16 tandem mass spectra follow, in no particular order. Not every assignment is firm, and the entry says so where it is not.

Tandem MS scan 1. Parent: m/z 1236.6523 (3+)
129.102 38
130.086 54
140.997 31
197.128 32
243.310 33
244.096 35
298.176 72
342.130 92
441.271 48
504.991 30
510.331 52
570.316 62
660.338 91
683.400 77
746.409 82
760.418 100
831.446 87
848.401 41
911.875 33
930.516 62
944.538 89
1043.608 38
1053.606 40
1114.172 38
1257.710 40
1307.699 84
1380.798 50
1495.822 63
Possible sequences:
  EILDVIIKEEVVDPEDIDMLQDLVLAATNE(+14.02)ALK	35%
  none of these	65%
Observed mass: 3706.935 Da
Fragment annotation: 760.418 [y7], 342.130 [DPE internal], 944.538 [y9], 683.400 [b6], 1495.822 [b13], 570.316 [b5], 130.086 [y1-NH3], 1380.798 [b12], 441.271 [ILDV internal], 1053.606 [b9], 129.102 [y1-H2O], 1043.608 [y10]

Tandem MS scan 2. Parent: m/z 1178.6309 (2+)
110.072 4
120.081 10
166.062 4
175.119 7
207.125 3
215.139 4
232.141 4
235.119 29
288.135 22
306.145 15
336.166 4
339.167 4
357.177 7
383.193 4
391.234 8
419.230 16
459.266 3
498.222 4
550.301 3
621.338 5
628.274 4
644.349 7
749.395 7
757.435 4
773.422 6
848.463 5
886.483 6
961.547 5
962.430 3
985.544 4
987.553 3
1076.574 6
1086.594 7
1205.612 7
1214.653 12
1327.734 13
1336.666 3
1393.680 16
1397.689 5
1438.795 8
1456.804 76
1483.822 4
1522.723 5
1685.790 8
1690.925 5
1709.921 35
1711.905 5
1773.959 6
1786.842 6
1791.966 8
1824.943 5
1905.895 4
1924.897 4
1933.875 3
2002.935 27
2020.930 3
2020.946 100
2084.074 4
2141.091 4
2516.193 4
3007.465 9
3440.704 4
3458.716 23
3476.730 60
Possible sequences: unidentified
Observed mass: 2355.247 Da

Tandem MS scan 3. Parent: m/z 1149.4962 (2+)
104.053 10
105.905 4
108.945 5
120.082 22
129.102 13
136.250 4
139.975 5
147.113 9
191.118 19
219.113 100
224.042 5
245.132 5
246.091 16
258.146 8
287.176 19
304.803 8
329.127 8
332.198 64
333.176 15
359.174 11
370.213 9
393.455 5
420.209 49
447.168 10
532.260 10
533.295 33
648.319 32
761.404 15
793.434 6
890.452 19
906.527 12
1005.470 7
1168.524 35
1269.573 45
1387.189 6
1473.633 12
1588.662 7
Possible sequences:
  FALMNMDGM(+15.99)TYDELDLSGEK isolated at M+2	90%
  FALMNM(+15.99)DGMTYDELDLSGEK isolated at M+2	5%
Calculated mass: 2294.9745 Da; Observed mass: 2296.978 Da (M+2 peak); Order taken from the database: F1-A2, M4-M6, G8-M9, G18-E19
Fragment annotation under the best match: 219.113 [b2], 332.198 [b3], 420.209 [y4], 1269.573 [y11], 1168.524 [y10], 533.295 [y5], 648.319 [y6], 120.082 [Imm-F], 890.452 [y8], 191.118 [a2], 246.091 [MN internal], 761.404 [y7], 333.176 [y3], 129.102 [y1-H2O], 1473.633 [y13], 359.174 [LMN internal], 104.053 [Imm-M], 147.113 [y1], 258.146 [y2-H2O], 1005.470 [y9], 1588.662 [y14], 245.132 [LM internal]

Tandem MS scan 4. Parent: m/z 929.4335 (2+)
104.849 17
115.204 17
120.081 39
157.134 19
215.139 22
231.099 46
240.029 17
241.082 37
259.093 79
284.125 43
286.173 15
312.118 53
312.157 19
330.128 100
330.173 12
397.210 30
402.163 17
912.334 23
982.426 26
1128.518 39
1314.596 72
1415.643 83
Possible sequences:
  EEAITWAW(+31.99)EFLTSDK	35%
  none of these	65%
Observed mass: 1856.852 Da
Fragment annotation: 330.128 [b3], 1415.643 [y11], 259.093 [b2], 1314.596 [y10], 312.118 [b3-H2O], 231.099 [a2], 1128.518 [y9], 120.081 [Imm-F], 241.082 [b2-H2O], 215.139 [IT internal], 286.173 [AIT internal]

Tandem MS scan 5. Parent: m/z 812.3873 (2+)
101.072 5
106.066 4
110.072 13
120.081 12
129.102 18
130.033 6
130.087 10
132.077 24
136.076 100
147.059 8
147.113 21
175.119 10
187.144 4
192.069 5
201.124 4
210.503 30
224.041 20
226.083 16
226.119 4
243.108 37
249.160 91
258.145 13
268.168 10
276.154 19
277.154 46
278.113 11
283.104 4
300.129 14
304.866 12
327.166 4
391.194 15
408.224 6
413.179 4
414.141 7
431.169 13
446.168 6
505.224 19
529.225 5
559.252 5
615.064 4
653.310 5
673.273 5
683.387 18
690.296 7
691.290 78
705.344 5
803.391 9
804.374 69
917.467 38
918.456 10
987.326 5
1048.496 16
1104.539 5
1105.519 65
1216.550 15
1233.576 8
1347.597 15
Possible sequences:
  LYNQGMILGENN(+0.98)EK	99%
Calculated mass: 1622.7610 Da; Precursor mass error: -0.6 ppm; Observed mass: 1622.760 Da; Order taken from the database: L1-Y2, G9-E10
Fragment annotation: 136.076 [Imm-Y], 249.160 [a2], 691.290 [y6], 804.374 [y7], 1105.519 [y10], 277.154 [b2], 917.467 [y8], 243.108 [NQ internal], 147.113 [y1], 505.224 [y4], 276.154 [y2], 129.102 [y1-H2O], 1048.496 [y9], 1216.550 [b11-NH3], 391.194 [b3], 1347.597 [y12], 300.129 [NQG internal], 431.169 [NQGM internal], 258.145 [y2-H2O], 278.113 [YN internal], 130.087 [y1-NH3], 803.391 [prec-H2O++], 1233.576 [b11], 690.296 [b6-NH3], 673.273 [y6-H2O], 559.252 [b5-NH3], 101.072 [Imm-Q]

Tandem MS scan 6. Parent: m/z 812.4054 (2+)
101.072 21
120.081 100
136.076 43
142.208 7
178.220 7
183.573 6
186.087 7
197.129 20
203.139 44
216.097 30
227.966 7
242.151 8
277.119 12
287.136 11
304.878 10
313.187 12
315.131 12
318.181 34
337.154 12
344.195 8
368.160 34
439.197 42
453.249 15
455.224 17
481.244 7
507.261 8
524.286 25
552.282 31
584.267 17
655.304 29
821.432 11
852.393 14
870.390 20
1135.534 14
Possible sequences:
  LGFYAPTAGQEASQIA	90%
Calculated mass: 1622.7940 Da; Precursor mass error: +1.4 ppm; Observed mass: 1622.796 Da; Specificity: one end was not made by the enzyme; Order taken from the database: L1-F3, P6-E11, A12-Q14, I15-A16
Fragment annotation: 120.081 [Imm-F], 203.139 [y2], 136.076 [Imm-Y], 439.197 [GFYA internal], 318.181 [b3], 368.160 [GFY internal], 552.282 [b5], 216.097 [SQ internal], 524.286 [a5], 101.072 [Imm-Q], 584.267 [PTAGQE internal], 455.224 [PTAGQ internal], 453.249 [a4], 1135.534 [b11], 315.131 [GQE internal], 313.187 [y3-H2O], 287.136 [ASQ internal], 242.151 [QI internal], 186.087 [GQ internal], 481.244 [b4]

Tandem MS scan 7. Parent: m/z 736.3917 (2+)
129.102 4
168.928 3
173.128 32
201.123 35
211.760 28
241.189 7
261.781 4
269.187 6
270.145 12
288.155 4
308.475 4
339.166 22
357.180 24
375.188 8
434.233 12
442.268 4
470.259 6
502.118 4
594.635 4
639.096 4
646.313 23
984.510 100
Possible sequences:
  SISSLPAGIPDGTTR	90%
Calculated mass: 1470.7678 Da; Precursor mass error: +0.7 ppm; Observed mass: 1470.769 Da; Specificity: one end was not made by the enzyme; Order taken from the database: S1-I2, P6-I9, P10-D11, G12-R15
Fragment annotation: 984.510 [y10], 201.123 [b2], 173.128 [a2], 357.180 [b4-H2O], 646.313 [y6], 434.233 [y4], 270.145 [b3-H2O], 375.188 [b4], 470.259 [b5-H2O], 288.155 [b3]

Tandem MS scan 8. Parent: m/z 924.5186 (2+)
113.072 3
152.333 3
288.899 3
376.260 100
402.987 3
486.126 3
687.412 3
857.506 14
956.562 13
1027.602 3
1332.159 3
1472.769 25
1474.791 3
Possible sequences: unknown
Observed mass: 1847.023 Da

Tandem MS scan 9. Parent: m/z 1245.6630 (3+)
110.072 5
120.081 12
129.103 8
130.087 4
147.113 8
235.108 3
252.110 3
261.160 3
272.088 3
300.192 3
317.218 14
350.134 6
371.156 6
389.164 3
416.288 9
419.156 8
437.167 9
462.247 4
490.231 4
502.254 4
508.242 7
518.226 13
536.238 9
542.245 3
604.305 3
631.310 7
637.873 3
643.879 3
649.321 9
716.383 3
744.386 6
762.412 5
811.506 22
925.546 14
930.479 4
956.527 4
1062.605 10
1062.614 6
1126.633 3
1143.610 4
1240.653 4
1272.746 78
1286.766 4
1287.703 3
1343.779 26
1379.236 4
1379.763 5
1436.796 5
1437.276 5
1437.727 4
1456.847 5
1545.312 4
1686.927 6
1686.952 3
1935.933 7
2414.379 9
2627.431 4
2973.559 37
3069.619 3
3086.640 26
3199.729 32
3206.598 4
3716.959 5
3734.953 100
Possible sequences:
  FSDSVLLTDETIKEIEDISE(+14.02)LAPLHNPANIVGIK	85%
  none of these	15%
Calculated mass: 3733.9666 Da; Precursor mass error: +0.2 ppm; Observed mass: 3733.967 Da; Order taken from the database: F1-S2, E10-K13, E14-D17, S19-E20, P23-L24, P27-N29, G32-I33
Fragment annotation: 3734.953 [prec], 1272.746 [y12], 2973.559 [y27], 3199.729 [y29], 1343.779 [y13], 3086.640 [y28], 811.506 [y8], 317.218 [y3], 925.546 [y9], 518.226 [b5-H2O], 120.081 [Imm-F], 1062.605 [y10], 416.288 [y4], 437.167 [b4], 649.321 [b6], 536.238 [b5], 129.103 [y1-H2O], 147.113 [y1], 419.156 [b4-H2O], 508.242 [a5], 1935.933 [b17], 631.310 [b6-H2O], 744.386 [b7-H2O], 350.134 [b3], 762.412 [b7], 1456.847 [y14], 1436.796 [y26++], 110.072 [Imm-H], 1379.236 [y25++], 130.087 [y1-NH3], 462.247 [PLHN internal], 3206.598 [b29], 1143.610 [y21++], 1686.952 [y16], 235.108 [b2], 389.164 [SDSV internal], 252.110 [HN internal], 300.192 [y3-NH3], 3069.619 [y28-NH3], 716.383 [b13-H2O++]

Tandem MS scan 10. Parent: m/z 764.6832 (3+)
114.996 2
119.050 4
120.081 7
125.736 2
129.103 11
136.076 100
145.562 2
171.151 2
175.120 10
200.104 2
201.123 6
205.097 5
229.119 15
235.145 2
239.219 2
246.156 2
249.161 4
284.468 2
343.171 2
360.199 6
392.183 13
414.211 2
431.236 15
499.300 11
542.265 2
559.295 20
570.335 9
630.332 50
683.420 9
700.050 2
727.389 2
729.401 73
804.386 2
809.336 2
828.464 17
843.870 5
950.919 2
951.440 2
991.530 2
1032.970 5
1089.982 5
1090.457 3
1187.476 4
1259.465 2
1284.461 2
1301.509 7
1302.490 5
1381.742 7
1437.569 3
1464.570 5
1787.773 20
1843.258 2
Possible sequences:
  IDYLTADEEDNYVVAQANAR, carrying a sodium ion in place of a proton (+21.982 Da) at an undetermined site	90%
Observed mass: 2291.028 Da
Fragment annotation: 136.076 [Imm-Y], 729.401 [y7], 630.332 [y6], 559.295 [y5], 1787.773 [y16], 828.464 [y8], 431.236 [y4], 229.119 [b2], 392.183 [b3], 175.120 [y1], 1301.509 [b11], 201.123 [a2], 360.199 [y3], 1464.570 [b12], 843.870 [y15++], 1089.982 [y19++], 1187.476 [b10], 246.156 [y2], 343.171 [y3-NH3], 991.530 [y9], 542.265 [y5-NH3], 200.104 [AQ internal], 414.211 [y4-NH3]

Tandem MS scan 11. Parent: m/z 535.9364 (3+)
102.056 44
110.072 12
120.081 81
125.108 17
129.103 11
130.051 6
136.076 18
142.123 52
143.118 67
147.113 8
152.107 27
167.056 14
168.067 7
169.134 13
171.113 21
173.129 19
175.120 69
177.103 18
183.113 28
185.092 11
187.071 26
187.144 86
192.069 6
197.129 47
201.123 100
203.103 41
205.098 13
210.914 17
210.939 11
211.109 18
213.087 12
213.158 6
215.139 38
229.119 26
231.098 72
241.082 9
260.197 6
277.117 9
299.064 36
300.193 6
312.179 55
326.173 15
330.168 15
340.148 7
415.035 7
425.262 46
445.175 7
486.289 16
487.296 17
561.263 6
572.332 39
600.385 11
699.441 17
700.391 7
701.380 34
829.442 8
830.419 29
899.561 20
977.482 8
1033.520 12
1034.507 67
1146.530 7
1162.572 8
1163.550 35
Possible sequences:
  LTEVEGFEQ(+0.98)FLHR	98%
Calculated mass: 1604.7835 Da; Precursor mass error: +2.4 ppm; Observed mass: 1604.787 Da; Order taken from the database: L1-T2, E3-V4
Fragment annotation: 201.123 [EV-CO internal], 187.144 [a2], 120.081 [Imm-F], 231.098 [TE internal], 175.120 [y1], 1034.507 [y8], 312.179 [y2], 197.129 [b2-H2O], 425.262 [y3], 102.056 [Imm-E], 203.103 [TE-CO internal], 572.332 [y4], 215.139 [b2], 1163.550 [y9], 701.380 [y5], 830.419 [y6], 187.071 [EG internal], 229.119 [EV internal], 211.109 [EV-H2O internal], 177.103 [GF-CO internal], 330.168 [TEV internal], 326.173 [b3-H2O], 205.098 [GF internal], 213.087 [TE-H2O internal], 110.072 [Imm-H], 277.117 [FE internal], 977.482 [y7], 1146.530 [y9-NH3]

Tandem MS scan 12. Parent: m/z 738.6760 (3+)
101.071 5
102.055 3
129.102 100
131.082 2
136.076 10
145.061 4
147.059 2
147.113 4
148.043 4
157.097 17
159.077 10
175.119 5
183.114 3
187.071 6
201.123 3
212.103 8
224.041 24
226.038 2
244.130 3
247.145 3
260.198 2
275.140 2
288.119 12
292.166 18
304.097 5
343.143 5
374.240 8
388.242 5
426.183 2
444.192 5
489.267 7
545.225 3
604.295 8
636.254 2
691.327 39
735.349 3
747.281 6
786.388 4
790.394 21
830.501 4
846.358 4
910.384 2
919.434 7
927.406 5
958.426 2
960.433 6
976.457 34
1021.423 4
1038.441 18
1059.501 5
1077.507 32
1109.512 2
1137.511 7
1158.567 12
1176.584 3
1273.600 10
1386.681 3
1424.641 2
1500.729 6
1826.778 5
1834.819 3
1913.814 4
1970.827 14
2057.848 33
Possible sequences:
  YKPN[+0.9840]MTC[+71.0371]QVTGEVSDDNLK	55%
  YKPNMTC[+71.0371]Q[+0.9840]VTGEVSDDNLK	30%
  none of these	15%
Observed mass: 2213.006 Da
Fragment annotation under the best match: 129.102 [y1-H2O], 691.327 [y6], 976.457 [y9], 1077.507 [y10], 790.394 [y7], 292.166 [b2], 1038.441 [b8], 1158.567 [y11-H2O], 288.119 [TGE internal], 136.076 [Imm-Y], 159.077 [TG internal], 604.295 [y5], 374.240 [y3], 919.434 [y8], 489.267 [y4], 1137.511 [b9], 187.071 [GE internal], 747.281 [PN[+0.9840]MTC[+71.0371]Q internal], 1059.501 [y10-H2O], 101.071 [Imm-Q], 147.113 [y1], 1021.423 [b8-NH3], 201.123 [VT internal], 183.114 [VT-H2O internal], 102.055 [Imm-E], 1176.584 [y11], 275.140 [b2-NH3], 260.198 [y2], 910.384 [b7], 1109.512 [a9], 131.082 [TG-CO internal]

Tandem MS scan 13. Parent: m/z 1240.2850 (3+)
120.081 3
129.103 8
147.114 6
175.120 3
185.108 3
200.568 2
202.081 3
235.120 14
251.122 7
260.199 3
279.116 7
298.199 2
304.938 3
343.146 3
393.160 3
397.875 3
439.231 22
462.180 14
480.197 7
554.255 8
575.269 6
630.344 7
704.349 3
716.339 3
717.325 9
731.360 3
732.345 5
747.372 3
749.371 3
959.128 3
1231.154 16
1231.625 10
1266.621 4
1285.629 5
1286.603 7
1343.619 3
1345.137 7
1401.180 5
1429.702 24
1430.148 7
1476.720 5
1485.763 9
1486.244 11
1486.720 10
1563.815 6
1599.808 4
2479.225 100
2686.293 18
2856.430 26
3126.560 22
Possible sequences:
  MFNSIGVIGLGVMGSNIALNMANKGENVAVYN(+0.98)YTR	85%
  none of these	15%
Calculated mass: 3717.8317 Da; Precursor mass error: +0.4 ppm; Observed mass: 3717.833 Da; Order taken from the database: M1-F2, G6-V7, I8-M21, A22-K24, G25-V30, Y33-T34
Fragment annotation: 439.231 [y3], 3126.560 [y30], 462.180 [b4-H2O], 1485.763 [y28++], 717.325 [y5], 554.255 [y4], 251.122 [a2], 279.116 [b2], 480.197 [b4], 1286.603 [y11], 1563.815 [y30++], 575.269 [b5-H2O], 1476.720 [y28-H2O++], 732.345 [b7-NH3], 1599.808 [y14], 393.160 [b3], 731.360 [b7-H2O], 749.371 [b7], 120.081 [Imm-F], 175.120 [y1]

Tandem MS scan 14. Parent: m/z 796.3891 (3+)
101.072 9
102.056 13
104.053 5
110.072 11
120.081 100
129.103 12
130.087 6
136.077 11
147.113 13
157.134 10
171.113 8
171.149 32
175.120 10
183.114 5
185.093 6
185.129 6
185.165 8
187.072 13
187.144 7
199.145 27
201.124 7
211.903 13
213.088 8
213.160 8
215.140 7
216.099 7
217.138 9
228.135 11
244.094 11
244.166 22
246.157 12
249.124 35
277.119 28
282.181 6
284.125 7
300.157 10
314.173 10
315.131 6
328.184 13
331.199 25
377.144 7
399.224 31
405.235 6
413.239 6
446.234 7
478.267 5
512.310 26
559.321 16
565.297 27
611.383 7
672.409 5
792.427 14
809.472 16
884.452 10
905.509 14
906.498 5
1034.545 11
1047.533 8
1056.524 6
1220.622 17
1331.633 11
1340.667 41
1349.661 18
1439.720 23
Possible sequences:
  FEGGTQTNIVC[+71.0371]DE[+14.0157]VHILAEAR	25%
  FEGGTQTNIVC[+71.0371]D[+14.0157]EVHILAEAR	15%
  none of these	60%
Observed mass: 2386.145 Da
Fragment annotation under the best match: 120.081 [Imm-F], 1340.667 [y11], 249.124 [a2], 277.119 [b2], 1439.720 [y12], 809.472 [y7], 559.321 [y5], 792.427 [y7-NH3], 102.056 [Imm-E], 246.157 [y2], 110.072 [Imm-H], 244.094 [EGG internal], 1034.545 [y9-NH3], 314.173 [LAE internal], 175.120 [y1], 884.452 [y15++], 101.072 [Imm-Q], 1047.533 [y19-NH3++], 216.099 [GGT internal], 446.234 [y4], 405.235 [y7++], 672.409 [y6]

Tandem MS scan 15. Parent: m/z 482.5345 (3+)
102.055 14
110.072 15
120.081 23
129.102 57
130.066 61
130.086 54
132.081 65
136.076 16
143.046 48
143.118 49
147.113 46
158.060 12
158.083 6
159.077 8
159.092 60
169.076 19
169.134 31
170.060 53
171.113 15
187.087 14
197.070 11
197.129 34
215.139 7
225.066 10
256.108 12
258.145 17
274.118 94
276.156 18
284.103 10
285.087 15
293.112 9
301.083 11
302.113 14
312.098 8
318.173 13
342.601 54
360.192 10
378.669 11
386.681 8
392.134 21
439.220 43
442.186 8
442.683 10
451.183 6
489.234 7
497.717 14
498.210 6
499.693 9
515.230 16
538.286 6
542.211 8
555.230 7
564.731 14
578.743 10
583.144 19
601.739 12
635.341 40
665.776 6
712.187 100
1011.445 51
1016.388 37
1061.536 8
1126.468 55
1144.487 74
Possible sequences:
  DWDQEVPVYEK with a calcium ion in place of two protons (+37.947 Da) (unlocalised)	90%
Observed mass: 1444.582 Da
Fragment annotation: 712.187 [b5], 274.118 [a2], 1144.487 [y9], 130.066 [y2-NH3++], 159.092 [Imm-W], 129.102 [y1-H2O], 1126.468 [y9-H2O], 130.086 [y1-NH3], 1011.445 [y8-H2O], 147.113 [y1], 439.220 [y3], 635.341 [y5], 197.129 [VP internal], 169.134 [VP-CO internal], 276.156 [y2], 258.145 [y2-H2O], 136.076 [Imm-Y], 515.230 [y8++], 102.055 [Imm-E], 302.113 [b2], 318.173 [y5++], 360.192 [PVY internal], 284.103 [b2-H2O], 442.683 [y7-NH3++], 293.112 [YE internal], 489.234 [PVYE internal], 665.776 [y10++], 538.286 [y4]

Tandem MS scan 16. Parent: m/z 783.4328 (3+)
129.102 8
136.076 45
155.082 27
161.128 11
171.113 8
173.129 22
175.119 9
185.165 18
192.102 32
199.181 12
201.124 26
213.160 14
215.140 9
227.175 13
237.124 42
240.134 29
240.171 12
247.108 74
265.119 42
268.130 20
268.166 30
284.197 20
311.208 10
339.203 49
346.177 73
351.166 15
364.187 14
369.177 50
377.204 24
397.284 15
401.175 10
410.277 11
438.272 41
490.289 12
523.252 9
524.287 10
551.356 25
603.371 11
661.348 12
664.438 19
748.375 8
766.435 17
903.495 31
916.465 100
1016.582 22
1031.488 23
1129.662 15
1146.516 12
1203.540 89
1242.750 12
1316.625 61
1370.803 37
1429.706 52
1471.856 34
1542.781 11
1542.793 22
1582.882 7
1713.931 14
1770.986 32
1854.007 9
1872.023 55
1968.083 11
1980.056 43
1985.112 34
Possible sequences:
  YTVLTGNQTGALLLHYLLSE(+14.02)K	85%
  none of these	15%
Calculated mass: 2347.2787 Da; Precursor mass error: -0.9 ppm; Observed mass: 2347.277 Da; Order taken from the database: Y1-T2, G6-Q8, G10-A11, S19-K21
Fragment annotation: 247.108 [b2-H2O], 346.177 [b3-H2O], 1872.023 [y17], 136.076 [Imm-Y], 237.124 [a2], 265.119 [b2], 1370.803 [y12], 1471.856 [y13], 1985.112 [y18], 1770.986 [y16], 903.495 [y7], 377.204 [y3], 1016.582 [y8], 766.435 [y6], 1129.662 [y9], 364.187 [b3], 490.289 [y4], 1242.750 [y10], 603.371 [y5], 1968.083 [y18-NH3], 1854.007 [y17-H2O], 129.102 [y1-H2O]

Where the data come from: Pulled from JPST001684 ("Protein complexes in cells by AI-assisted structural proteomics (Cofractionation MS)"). Taxonomy: Bacillus subtilis subsp. subtilis str. 168. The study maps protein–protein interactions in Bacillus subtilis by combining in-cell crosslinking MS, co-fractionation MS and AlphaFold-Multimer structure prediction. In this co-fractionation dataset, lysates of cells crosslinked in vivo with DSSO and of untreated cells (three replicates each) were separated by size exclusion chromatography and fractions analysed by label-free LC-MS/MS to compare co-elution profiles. Protein digestion was performed with trypsin. The mass spectrometer used for acquisition was Q Exactive.